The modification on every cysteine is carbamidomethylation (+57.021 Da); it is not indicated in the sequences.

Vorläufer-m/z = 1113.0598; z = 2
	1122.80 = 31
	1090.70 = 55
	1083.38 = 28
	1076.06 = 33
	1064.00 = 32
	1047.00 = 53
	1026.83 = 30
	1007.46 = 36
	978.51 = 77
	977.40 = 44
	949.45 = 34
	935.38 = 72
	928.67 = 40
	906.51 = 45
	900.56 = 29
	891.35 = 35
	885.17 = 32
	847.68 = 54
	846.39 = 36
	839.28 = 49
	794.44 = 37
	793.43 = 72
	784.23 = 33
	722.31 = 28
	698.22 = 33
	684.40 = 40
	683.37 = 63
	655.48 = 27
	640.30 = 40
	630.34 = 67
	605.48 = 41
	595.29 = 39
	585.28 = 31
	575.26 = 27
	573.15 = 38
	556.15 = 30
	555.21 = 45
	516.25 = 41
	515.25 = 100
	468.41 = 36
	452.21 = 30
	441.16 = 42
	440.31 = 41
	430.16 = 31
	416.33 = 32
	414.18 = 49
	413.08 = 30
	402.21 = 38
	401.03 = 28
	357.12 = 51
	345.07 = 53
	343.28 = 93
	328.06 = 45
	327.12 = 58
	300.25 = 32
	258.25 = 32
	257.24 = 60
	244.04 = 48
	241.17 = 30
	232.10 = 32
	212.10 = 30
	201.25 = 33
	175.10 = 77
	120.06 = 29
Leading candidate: QDTLDQYASILALYDTAPAR
How sure: near certain, 99%
Elemental formula: C98H153N25O34
Mass error: +1.7 ppm
Intensity explained: 39%
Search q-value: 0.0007
Neutral mass: 2224.105 Da
Assigned peaks: {"y1+": 175.10, "b2+": 244.04, "b3-H2O+": 327.12, "y3+": 343.28, "b3+": 345.07, "y4+": 414.18, "b4-NH3+": 441.16, "y5+": 515.25, "y5+ isotope": 516.25, "b5-H2O+": 555.21, "b5+": 573.15, "y6+": 630.34, "y7+": 793.43, "y7+ isotope": 794.44, "b7-H2O+": 846.39, "y8+": 906.51, "b8+": 935.38, "y9+": 977.40, "y10+": 1090.70}

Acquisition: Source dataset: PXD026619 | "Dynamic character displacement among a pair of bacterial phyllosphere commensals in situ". Organisms in this study: Rhizobium sp. Leaf68 and Sphingomonas sp. Leaf257. Digest: trypsin. Instrument: Orbitrap Fusion (fragmentation by HCD). Fragment m/z values are accurate only to about 0.5.